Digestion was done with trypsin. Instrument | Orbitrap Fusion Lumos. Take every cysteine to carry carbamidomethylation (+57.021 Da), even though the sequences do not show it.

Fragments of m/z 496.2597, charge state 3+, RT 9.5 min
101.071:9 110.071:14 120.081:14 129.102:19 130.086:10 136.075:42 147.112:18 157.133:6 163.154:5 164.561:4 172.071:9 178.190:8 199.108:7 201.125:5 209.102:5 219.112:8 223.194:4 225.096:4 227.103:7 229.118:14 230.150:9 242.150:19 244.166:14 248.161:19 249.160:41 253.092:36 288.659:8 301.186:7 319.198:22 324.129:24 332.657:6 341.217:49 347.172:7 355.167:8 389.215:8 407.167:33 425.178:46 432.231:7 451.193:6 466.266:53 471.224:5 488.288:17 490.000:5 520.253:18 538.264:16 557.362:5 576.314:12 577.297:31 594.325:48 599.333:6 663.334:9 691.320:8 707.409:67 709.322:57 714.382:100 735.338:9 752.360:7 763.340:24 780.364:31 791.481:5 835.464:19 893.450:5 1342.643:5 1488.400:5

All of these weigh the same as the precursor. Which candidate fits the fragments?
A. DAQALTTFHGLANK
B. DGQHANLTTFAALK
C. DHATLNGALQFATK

Option C, DHATLNGALQFATK. The matched b and y ions number 1 for A, 1 for B and 15 for C.

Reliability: 99%
Annotation:
101.071  imm(Q)
110.071  imm(H)
120.081  imm(F)
129.102  y1-H2O
130.086  y1-NH3
147.112  y1
172.071  int NG
209.102  int HA
219.112  int FA
225.096  a2
230.150  y2-H2O
242.150  int LQ
248.161  y2
253.092  b2
288.659  y5-H2O++
301.186  y3-H2O
319.198  y3
324.129  b3
347.172  int QFA
355.167  b7++
407.167  b4-H2O
425.178  b4
466.266  y4
520.253  b5-H2O
538.264  b5
576.314  y5-H2O
577.297  y5-NH3
594.325  y5
691.320  b7-H2O
707.409  y6
709.322  b7
763.340  b8-NH3
780.364  b8
835.464  y8
893.450  b9